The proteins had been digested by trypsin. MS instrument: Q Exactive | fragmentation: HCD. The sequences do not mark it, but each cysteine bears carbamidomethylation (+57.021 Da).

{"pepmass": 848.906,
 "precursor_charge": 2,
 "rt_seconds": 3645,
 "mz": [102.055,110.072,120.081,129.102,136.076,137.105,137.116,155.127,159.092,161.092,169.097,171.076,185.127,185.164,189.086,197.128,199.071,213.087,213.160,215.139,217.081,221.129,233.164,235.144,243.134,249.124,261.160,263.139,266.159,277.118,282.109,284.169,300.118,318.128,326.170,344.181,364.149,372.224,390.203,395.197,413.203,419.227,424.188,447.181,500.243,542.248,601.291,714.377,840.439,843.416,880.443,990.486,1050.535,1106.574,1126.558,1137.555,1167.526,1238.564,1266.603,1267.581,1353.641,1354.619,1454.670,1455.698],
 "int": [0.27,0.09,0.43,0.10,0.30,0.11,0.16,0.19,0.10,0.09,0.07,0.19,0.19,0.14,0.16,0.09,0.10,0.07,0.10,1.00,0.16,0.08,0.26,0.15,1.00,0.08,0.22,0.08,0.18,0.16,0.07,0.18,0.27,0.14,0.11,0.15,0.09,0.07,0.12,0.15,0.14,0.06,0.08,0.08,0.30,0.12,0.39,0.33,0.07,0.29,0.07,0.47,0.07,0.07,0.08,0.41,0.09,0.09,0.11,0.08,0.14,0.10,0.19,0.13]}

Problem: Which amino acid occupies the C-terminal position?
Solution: That is lysine (K).

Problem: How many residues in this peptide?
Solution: 14 residues.

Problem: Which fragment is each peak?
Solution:
imm E 102.06
imm F 120.08
y1-H2O 137.12
y1 155.13
int. TS-CO 161.09
int. TS-H2O 171.08
int. TS 189.09
int. SE-H2O 199.07
a2 215.14
int. SE 217.08
b2 243.13
int. EF-CO 249.12
y2-H2O 266.16
int. EF 277.12
y2 284.17
int. ETS-H2O 300.12
int. ETS 318.13
b3-H2O 326.17
b3 344.18
int. SEF 364.15
int. FEL 390.20
y3-H2O 395.20
b4-H2O 413.20
int. EFF 424.19
y4 500.24
b5-H2O 542.25
y5 601.29
y6 714.38
y7 843.42
y8 990.49
y9 1137.56
y10 1266.60
y11 1353.64
y12 1454.67

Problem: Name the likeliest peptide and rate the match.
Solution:
1) LETSEFFELTSEEK[+8.0142] (almost certain)